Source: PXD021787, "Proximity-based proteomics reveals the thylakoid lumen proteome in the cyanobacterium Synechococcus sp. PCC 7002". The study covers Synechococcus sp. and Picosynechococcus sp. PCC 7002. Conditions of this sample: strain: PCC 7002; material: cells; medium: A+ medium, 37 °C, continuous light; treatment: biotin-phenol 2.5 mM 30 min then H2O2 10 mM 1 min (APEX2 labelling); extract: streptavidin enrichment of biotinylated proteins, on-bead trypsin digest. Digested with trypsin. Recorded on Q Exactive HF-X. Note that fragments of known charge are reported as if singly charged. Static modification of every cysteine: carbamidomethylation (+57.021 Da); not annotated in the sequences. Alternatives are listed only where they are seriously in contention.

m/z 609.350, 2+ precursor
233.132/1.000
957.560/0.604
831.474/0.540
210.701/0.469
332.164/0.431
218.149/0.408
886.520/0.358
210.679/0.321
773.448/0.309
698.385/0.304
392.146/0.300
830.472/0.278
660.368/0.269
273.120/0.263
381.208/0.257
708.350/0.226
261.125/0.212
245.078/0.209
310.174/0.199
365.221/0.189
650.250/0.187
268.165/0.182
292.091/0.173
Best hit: M[Oxidation]IALIDEIRK (prob. 90%)
Mods: oxidation on M1; Molecular formula: C53H96N14O16S; Explained intensity: 44%; Backbone bonds with an ion: 4 of 9; Protein match: Chorismate synthase (aroC, B1XIM6); Precursor neutral mass: 1216.685 Da; Residues whose order the peaks leave open: M1-I2, D6-K10
Fragment annotation:
- 233.132: a2
- 261.125: b2
- 268.165: b3-CH4SO
- 332.164: b3
- 660.368: y5
- 773.448: y6
- 886.520: y7
- 957.560: y8